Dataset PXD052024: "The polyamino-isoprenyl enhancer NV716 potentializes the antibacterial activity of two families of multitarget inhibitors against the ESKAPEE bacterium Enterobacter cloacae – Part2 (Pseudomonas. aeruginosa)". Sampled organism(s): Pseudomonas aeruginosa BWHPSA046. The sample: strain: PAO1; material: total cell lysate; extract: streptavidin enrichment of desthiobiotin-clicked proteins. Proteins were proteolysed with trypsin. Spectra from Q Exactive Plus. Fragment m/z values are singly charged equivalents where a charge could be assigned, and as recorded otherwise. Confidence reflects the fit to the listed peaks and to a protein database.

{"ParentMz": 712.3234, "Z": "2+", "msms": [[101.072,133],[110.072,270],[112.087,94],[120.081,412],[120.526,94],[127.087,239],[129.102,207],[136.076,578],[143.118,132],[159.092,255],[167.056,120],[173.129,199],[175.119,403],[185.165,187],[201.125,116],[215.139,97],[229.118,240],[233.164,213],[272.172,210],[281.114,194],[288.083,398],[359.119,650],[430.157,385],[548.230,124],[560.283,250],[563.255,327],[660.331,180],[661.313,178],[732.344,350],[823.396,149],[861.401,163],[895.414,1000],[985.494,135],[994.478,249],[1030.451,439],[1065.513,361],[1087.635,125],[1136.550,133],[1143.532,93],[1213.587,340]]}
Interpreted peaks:
112.09	imm R-17
136.08	imm Y
175.12	y1
201.13	internal LD-28
229.12	internal LD
288.08	b2
359.12	b3
430.16	b4
548.23	y4
661.31	y5
732.34	y6
895.41	y7
994.48	y8
1065.51	y9
1136.55	y10
Leading candidate: (cam)-DDAAVYALDEER [20%]; or (cam)-DDAAVYAIDEER [20%]; or DD(cam)AAVYALDEER [15%]; or D(cam)DAAVYALDEER [15%]
Neutral mass: 1422.632 Da